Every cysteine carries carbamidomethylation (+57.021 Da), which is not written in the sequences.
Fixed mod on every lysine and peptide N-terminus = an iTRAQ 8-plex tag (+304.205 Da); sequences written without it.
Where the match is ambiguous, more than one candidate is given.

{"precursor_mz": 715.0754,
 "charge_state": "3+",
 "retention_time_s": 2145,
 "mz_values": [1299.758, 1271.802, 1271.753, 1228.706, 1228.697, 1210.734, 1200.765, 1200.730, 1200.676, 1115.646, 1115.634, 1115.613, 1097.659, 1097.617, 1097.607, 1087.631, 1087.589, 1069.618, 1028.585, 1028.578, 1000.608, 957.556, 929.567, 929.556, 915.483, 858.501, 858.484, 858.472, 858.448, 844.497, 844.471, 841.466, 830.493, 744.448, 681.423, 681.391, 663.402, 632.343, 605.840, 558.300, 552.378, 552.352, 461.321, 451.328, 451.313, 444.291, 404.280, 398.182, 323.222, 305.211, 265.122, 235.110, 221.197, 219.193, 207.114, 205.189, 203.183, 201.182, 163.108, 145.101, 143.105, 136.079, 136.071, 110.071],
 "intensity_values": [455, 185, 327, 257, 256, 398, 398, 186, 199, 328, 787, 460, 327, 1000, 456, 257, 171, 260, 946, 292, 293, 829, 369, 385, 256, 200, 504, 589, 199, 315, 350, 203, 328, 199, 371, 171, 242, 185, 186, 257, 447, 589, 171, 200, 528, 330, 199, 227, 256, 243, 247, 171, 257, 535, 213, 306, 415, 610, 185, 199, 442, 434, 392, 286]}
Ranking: {"RPWNVASLAYETK": "firm, 99%"}
Modifications: only the fixed ones | Theoretical neutral mass: 2142.2047 Da | Error: -0.2 ppm | Share of listed intensity explained: 37% | Bonds covered: 9 of 12 | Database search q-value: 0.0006 | From protein: Complement component C9 (C9, A0ABI8A5A3) | Order not fixed by the main ion series: P2-W3, Y10-T12
Ion assignments: 305.211: intact tag, 398.182: internal-PWN, 451.313: y1, 461.321: b1, 663.402: y3-H2O, 744.448: b3, 830.493: a4, 841.466: b4-NH3, 844.471: y4, 858.484: b4, 929.567: a5, 957.556: b5, 1028.585: b6, 1087.631: a7, 1097.617: b7-H2O, 1115.634: b7, 1228.706: b8, 1271.753: a9, 1299.758: b9

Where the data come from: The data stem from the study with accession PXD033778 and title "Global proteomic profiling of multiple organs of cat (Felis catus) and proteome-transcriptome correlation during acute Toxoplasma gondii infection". The sample was prepared from Felis catus. Recorded for this sample: time: 7 days post-infection. Peptides were generated by digestion with trypsin. Acquired on TripleTOF 5600.